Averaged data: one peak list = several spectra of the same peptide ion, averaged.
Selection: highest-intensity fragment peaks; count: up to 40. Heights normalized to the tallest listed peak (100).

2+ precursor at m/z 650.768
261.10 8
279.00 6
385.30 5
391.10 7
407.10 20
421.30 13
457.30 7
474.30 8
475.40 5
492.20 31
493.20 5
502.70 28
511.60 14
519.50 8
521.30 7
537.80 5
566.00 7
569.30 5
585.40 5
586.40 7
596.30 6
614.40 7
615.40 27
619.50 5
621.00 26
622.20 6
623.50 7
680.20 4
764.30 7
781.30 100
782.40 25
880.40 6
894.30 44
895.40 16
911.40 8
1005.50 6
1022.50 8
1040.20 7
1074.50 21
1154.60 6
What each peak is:
421.30  y4
492.20  y5 +A
621.00  y6 +E
781.30  y7 +C[Carbamidomethyl]
391.10  y7++
894.30  y8 +I
511.60  y9++ +Q
569.30  y10++ +D
279.00  b2 +YD
407.10  b3 +Q
680.20  b5 +IC[Carbamidomethyl]
880.40  b7 +EA
1040.20  b8 +C[Carbamidomethyl]
764.30  y7-NH3
1005.50  y9-NH3
502.70  y9-H2O++
493.20  y5 13C
782.40  y7 13C
895.40  y8 13C
Leading candidate: YDQIC[Carbamidomethyl]EAC[Carbamidomethyl]GGK (99%)
Modified residues: carbamidomethylation on C5 and carbamidomethylation on C8 | Elemental formula: C52H81N15O20S2 | Calculated mass: 1299.5224 Da | Explained intensity: 68% | Taxon: Schizosaccharomyces pombe | Stretches of unproven order: G9-K11

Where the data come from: Species sampled: Schizosaccharomyces pombe. Fragmentation was carried out by CID. Fragments were measured at unit resolution, so match them within 0.5 m/z.